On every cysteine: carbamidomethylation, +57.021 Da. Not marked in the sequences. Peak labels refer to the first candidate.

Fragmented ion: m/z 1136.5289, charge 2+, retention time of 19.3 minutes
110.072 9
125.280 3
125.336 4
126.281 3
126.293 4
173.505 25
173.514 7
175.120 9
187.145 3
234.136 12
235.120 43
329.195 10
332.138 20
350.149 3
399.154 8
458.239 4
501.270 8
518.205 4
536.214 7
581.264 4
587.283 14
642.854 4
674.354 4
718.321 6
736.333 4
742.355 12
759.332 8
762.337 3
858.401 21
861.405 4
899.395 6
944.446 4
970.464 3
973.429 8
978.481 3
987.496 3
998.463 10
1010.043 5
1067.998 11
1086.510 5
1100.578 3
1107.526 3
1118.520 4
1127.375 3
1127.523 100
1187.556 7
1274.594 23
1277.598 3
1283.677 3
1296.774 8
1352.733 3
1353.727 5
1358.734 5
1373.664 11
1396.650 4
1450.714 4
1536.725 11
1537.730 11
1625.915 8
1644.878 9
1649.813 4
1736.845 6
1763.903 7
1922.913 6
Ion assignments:
1127.52	p-H2O^2
235.12	b2
1274.59	y12
858.40	y8
332.14	b3-H2O
587.28	y5
1537.73	y14 isotope
1373.66	y13
1068.00	y20^2
1536.73	y14
329.20	y3
998.46	b9
175.12	y1
110.07	imm H
759.33	y7
973.43	y9
399.15	internal-PDAD
536.21	b5
1187.56	y11
718.32	b7-H2O
899.40	b8
1736.85	y16
1922.91	y18
1086.51	y10
1396.65	b13-H2O
458.24	y4
518.21	b5-H2O
736.33	b7
1649.81	y15
970.46	a9
350.15	b3
Top hit: HPDADSLYVSTIDVGDEEGPR
Probability: 99%
Precursor mass error: +6.2 ppm | Explained intensity: 68% | Bonds covered: 17 of 20 | Protein: tRNA-aminoacylation cofactor ARC1 (ARC1, P46672) | Protein's organism: Saccharomyces cerevisiae | Stretches of unproven order: A4-D5, G15-D16, G19-P20

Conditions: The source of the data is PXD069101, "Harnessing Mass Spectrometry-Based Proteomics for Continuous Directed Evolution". Organism of origin: Saccharomyces cerevisiae. Sample details: method: nano C18 LC, Orbitrap Fusion DDA, label-free. The proteins underwent trypsin digestion. Fragmentation used: HCD.